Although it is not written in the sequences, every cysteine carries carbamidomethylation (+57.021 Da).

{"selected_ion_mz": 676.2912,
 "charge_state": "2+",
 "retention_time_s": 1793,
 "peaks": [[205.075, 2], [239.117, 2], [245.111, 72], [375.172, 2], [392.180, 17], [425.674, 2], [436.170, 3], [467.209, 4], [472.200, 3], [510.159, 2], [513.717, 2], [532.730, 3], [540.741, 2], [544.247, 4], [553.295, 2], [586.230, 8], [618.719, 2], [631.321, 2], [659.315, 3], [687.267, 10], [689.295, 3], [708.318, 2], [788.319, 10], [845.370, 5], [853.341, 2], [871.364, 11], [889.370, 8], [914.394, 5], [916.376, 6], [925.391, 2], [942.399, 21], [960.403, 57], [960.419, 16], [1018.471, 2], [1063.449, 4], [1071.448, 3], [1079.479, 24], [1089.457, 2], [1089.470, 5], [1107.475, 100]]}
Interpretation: DFADHTTTAFPE (high)
Modifications: none; Molecular formula: C60H82N14O22; Calculated mass: 1350.5728 Da; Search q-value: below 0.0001; Protein: Glutamate--cysteine ligase (CCNA_03527, A0A0H3CDJ0); Measured neutral mass: 1350.568 Da; Cleavage: one end was not made by the enzyme; Stretches of unproven order: D1-F2, A3-H5, P11-E12
Marked peaks:
  245.11 y2
  392.18 y3
  586.23 b5
  687.27 b6
  788.32 b7
  871.36 b8-H2O
  889.37 b8
  942.40 b9-H2O
  960.40 b9
  1079.48 a10
  1089.46 b10-H2O
  1089.47 y10
  1107.48 b10

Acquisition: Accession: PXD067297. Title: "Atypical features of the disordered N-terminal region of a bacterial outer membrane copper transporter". Biological source: Caulobacter vibrioides NA1000. Sample details: strain: NA1000; medium: PYE. Cleaved with trypsin. The mass spectrometer used for acquisition was timsTOF Pro.